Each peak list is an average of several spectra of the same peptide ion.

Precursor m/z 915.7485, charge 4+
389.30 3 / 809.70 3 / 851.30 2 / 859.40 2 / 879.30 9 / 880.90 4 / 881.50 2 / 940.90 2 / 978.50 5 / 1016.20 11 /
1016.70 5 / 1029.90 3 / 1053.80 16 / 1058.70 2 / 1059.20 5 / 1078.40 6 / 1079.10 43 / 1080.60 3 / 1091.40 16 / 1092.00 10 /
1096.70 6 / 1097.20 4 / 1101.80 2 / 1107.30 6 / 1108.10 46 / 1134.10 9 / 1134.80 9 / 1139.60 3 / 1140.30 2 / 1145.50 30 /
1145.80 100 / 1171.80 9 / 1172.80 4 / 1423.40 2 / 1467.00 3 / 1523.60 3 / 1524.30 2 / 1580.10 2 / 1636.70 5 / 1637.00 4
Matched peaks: {"389.30": "y3", "1145.50": "y32³⁺", "1523.60": "b29²⁺", "1016.20": "b29³⁺", "1580.10": "b30²⁺", "1053.80": "b30³⁺", "1636.70": "b31²⁺", "1091.40": "b31³⁺", "1134.10": "b32³⁺", "1171.80": "b33³⁺"}
Plausible peptides:
1. LIISPDYAYGATGHPGIIPPHATLVFDVELLKLE (confidence 0.60)

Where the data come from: The biological material was derived from Rattus norvegicus. Ions fragmented via CID. MS2 resolution: low (0.5 m/z tolerance).